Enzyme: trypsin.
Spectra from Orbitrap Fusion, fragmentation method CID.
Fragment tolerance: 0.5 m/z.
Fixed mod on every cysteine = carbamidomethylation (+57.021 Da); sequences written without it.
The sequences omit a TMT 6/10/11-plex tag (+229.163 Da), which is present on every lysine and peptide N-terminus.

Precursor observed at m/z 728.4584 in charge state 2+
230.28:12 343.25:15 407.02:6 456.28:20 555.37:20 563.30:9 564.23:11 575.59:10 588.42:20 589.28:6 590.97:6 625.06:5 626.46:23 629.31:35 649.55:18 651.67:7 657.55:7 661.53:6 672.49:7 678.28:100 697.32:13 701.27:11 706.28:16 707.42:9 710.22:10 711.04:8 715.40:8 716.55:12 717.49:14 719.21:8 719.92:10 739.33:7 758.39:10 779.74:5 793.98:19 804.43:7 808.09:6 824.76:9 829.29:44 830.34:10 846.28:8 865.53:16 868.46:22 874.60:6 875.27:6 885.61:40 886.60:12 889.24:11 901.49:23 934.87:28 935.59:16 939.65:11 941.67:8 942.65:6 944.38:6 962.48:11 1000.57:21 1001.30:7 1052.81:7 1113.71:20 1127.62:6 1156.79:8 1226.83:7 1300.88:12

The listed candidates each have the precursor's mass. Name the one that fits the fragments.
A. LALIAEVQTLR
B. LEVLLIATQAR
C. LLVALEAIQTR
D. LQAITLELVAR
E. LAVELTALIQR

Final answer: C, LLVALEAIQTR. Matched b and y ion counts: 4 for A, 3 for B, 14 for C, 2 for D and 3 for E.

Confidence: 99%
Fragment matches: 343.25 is b(1) | 456.28 is b(2) | 555.37 is b(3) | 588.42 is y(5) | 589.28 is y(5) 13C | 626.46 is b(4) | 717.49 is y(6) | 868.46 is b(6) | 901.49 is y(8) | 939.65 is b(7) | 1000.57 is y(9) | 1052.81 is b(8) | 1113.71 is y(10)